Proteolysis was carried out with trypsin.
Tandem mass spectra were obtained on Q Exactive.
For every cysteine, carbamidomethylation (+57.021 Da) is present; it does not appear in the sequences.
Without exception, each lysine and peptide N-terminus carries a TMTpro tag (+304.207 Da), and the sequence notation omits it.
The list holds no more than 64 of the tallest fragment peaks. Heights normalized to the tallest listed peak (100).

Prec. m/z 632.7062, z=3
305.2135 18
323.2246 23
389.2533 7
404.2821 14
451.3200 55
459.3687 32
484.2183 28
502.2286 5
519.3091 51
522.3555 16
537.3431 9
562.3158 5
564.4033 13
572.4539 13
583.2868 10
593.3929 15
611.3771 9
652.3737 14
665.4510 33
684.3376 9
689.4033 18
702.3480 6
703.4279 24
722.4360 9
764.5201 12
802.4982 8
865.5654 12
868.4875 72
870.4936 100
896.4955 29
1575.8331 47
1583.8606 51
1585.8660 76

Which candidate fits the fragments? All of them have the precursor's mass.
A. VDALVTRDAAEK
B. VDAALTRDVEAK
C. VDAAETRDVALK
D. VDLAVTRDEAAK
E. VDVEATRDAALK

D: VDLAVTRDEAAK.

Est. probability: 0.99
Ions assigned:
451.32,y1
519.31,b2
703.43,b4
305.21,tag ion
689.40,y10++
522.36,y2
593.39,y3
404.28,b1
722.44,y4
802.50,b5
502.23,internal-TRDE